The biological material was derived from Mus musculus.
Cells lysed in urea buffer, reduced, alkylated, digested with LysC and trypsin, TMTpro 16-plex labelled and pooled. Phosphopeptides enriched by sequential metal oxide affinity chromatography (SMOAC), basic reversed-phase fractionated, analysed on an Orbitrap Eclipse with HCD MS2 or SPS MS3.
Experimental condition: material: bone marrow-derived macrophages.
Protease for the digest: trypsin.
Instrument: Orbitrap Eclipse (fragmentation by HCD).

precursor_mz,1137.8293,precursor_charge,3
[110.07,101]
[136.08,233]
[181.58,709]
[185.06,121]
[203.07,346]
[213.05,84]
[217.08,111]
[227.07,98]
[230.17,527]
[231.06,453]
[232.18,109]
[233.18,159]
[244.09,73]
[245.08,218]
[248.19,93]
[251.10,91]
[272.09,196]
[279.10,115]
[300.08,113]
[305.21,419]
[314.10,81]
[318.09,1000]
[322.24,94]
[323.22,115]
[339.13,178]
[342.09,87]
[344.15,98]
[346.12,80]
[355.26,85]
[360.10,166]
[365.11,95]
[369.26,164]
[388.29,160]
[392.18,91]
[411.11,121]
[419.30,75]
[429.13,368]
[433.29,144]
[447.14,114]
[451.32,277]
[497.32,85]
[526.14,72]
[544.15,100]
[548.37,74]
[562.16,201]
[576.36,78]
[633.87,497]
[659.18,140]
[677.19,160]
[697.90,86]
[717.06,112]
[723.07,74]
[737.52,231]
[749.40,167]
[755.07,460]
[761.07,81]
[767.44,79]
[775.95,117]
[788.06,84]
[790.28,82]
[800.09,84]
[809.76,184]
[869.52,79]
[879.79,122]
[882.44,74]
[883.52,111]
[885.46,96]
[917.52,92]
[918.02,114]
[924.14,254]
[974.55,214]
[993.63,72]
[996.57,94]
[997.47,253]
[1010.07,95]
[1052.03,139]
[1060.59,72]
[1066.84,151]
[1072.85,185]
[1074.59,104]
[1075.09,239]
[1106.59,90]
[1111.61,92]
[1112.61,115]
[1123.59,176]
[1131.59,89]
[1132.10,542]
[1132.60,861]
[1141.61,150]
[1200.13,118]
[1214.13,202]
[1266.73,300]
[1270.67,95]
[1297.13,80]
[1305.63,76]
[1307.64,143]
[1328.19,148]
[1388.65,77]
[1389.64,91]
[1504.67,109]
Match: [+304.2071]-K[+304.2071]QQGTDGARTLS[+79.9663]NAEDYLDDEDS[+79.9663]D
Confidence: leaning
Could also be: [+304.2071]-K[+304.2071]QQGTDGART[+79.9663]LSNAEDYLDDEDS[+79.9663]D [doubtful]
Protein match: Osteoclast-stimulating factor 1 (Ostf1, Q62422); Protein's organism: Mus musculus; Precursor neutral mass: 3410.466 Da
Peak labels for the first candidate:
136.08 → immonium Y
203.07 → y2-H3PO4
244.09 → internal DGA
305.21 → cleaved tag
318.09 → y3-H3PO4
342.09 → internal DDE-H2O
344.15 → internal LDD
360.10 → internal DDE
369.26 → b1++
392.18 → internal DYL
433.29 → b2++
447.14 → y4-H3PO4
497.32 → b3++
562.16 → y5-H3PO4
576.36 → b5++
633.87 → b6++
677.19 → y6-H3PO4
697.90 → b8++
737.52 → b1
767.44 → b9-NH3++
775.95 → b9++
790.28 → y7-H3PO4
917.52 → b12-H3PO4++
918.02 → b12-H3PO4++ isotope
974.55 → b13-H3PO4++
993.63 → b3
1010.07 → b14-H3PO4++
1074.59 → b15-H3PO4++
1075.09 → b15-H3PO4++ isotope
1132.10 → b16-H3PO4++
1132.60 → b16-H3PO4++ isotope
1266.73 → b6